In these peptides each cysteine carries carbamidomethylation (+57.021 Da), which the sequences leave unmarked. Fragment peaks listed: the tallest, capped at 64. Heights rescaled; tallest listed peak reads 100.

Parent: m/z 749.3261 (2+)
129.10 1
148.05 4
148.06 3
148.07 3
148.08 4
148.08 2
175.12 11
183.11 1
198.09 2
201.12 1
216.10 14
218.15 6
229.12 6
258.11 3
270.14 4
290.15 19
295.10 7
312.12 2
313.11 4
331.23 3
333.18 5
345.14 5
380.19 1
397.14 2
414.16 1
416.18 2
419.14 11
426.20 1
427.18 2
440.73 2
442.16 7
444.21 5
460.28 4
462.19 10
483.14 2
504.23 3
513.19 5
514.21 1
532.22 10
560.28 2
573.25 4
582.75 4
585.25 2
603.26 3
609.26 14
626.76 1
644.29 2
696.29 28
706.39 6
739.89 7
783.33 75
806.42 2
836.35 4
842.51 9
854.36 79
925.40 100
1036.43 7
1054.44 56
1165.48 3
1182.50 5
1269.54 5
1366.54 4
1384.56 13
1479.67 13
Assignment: LS(fo)SQEAASSFGDDR
Estimated confidence: 0.80
Could also be: LSS(fo)QEAASSFGDDR (0.10)
Same sequence; the site is what is uncertain.
Species: Homo sapiens; Measured neutral mass: 1496.638 Da
Explained peaks, assuming the first: y1+ 175.12, SQ-H2O internal 198.09, a2+ 201.12, SQ internal 216.10, b2+ 229.12, QE internal 258.11, y2+ 290.15, SQE internal 345.14, SQEA internal 416.18, b4-H2O+ 426.20, b4-NH3+ 427.18, b4+ 444.21, y4+ 462.19, b5+ 573.25, y11-H2O++ 582.75, y5+ 609.26, y12-NH3++ 626.76, b6+ 644.29, y6+ 696.29, y7+ 783.33, y8-H2O+ 836.35, y8+ 854.36, y9+ 925.40, y10-H2O+ 1036.43, y10+ 1054.44, y11-NH3+ 1165.48, y11+ 1182.50, y12+ 1269.54, y13+ 1384.56

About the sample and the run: Sample species: Homo sapiens. The protease here was trypsin. Acquisition instrument: Orbitrap Fusion Lumos. These are deconvoluted peaks, so an ion of higher charge, the precursor included, can appear at its 1+ m/z.